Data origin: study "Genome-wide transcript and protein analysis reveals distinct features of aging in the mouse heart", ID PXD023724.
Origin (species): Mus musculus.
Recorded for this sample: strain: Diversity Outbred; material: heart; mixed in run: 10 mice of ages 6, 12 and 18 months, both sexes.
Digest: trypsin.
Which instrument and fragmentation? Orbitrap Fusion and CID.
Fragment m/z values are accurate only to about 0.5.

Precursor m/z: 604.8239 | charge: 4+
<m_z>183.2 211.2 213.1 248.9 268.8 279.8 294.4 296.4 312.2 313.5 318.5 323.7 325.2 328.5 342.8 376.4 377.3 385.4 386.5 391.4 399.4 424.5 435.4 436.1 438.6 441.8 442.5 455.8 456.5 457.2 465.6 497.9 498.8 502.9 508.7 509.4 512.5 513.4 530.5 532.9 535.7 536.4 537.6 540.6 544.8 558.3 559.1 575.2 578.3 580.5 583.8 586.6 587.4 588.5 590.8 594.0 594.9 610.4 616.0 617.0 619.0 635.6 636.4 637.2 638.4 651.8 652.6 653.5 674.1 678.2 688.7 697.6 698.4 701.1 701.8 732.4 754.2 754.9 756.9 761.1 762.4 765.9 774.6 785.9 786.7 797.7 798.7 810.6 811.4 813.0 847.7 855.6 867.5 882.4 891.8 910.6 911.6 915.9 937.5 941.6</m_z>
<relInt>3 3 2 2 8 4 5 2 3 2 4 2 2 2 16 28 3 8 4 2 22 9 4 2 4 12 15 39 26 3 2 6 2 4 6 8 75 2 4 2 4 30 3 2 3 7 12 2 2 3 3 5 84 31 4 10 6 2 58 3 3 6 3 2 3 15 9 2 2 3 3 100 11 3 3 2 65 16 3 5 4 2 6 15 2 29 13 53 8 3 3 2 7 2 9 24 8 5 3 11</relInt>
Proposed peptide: (+229.16)-HGYPLILYDVFPDVC(+57.02)K(+229.16) with a sodium ion in place of a proton (+21.982 Da); the site is not settled (prob. 0.90)
Taxon: Mus musculus | Neutral mass: 2415.266 Da
Peak annotations:
697.6: y9²⁺
587.4: b3
512.5: b7²⁺
754.2: y10²⁺
616.0: y8²⁺
810.6: y11²⁺
455.8: b6²⁺
588.5: b3 isotope
536.4: y2
797.7: b5
376.4: y1
910.6: b6
399.4: b5²⁺
342.8: b4²⁺
651.8: b9²⁺
798.7: b5 isotope
594.0: b8²⁺
891.8: b13²⁺
911.6: b6 isotope
377.3: y1 isotope